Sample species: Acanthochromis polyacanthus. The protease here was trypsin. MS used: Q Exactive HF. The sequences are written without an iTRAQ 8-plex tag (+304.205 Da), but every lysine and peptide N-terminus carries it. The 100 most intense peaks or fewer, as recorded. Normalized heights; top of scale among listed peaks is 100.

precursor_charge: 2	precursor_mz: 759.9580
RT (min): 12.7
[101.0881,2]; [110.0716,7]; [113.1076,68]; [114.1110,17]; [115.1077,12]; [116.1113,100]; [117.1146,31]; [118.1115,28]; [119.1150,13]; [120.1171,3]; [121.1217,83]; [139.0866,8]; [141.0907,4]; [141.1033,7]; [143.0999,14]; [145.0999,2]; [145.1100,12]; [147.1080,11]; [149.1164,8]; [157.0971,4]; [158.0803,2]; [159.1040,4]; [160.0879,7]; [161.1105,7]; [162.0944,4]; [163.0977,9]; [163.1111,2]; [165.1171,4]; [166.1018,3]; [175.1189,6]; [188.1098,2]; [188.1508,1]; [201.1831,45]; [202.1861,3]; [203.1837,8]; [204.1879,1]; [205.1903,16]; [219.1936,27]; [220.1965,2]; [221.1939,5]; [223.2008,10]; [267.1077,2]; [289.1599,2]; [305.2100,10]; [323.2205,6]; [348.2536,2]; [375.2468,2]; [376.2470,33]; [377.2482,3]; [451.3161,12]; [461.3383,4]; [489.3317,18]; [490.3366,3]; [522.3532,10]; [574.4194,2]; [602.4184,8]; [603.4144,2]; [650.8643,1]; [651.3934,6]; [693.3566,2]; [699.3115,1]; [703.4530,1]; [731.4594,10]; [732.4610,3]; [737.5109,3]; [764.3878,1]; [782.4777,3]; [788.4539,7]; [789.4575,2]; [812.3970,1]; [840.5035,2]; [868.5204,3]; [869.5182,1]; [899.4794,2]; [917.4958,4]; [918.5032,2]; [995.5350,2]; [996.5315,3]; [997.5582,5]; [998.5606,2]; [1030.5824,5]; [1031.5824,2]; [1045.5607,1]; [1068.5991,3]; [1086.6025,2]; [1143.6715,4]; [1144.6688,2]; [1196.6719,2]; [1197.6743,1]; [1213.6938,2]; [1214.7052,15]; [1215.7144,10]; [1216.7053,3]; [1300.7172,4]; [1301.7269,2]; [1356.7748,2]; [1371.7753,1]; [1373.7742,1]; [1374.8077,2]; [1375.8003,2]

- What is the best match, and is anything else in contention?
  AIIEHEAK
How sure: confident, 99%
Other possibilities: n/a

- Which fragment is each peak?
  110.0716 = Imm-H, 113.1076 = reporter ion, 114.1110 = reporter ion, 115.1077 = reporter ion, 116.1113 = reporter ion, 117.1146 = reporter ion, 118.1115 = reporter ion, 119.1150 = reporter ion, 120.1171 = reporter ion, 121.1217 = reporter ion, 305.2100 = cleaved tag, 348.2536 = a1, 376.2470 = b1, 377.2482 = b1 M+1, 451.3161 = y1, 461.3383 = a2, 489.3317 = b2, 490.3366 = b2 M+1, 522.3532 = y2, 574.4194 = a3, 602.4184 = b3, 651.3934 = y3, 731.4594 = b4, 732.4610 = b4 M+1, 788.4539 = y4, 789.4575 = y4 M+1, 868.5204 = b5, 869.5182 = b5 M+1, 899.4794 = y5-18, 917.4958 = y5, 918.5032 = y5 M+1, 997.5582 = b6, 998.5606 = b6 M+1, 1030.5824 = y6, 1031.5824 = y6 M+1, 1068.5991 = b7, 1143.6715 = y7, 1144.6688 = y7 M+1

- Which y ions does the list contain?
  y1, y2, y3, y4, y5, y6 and y7.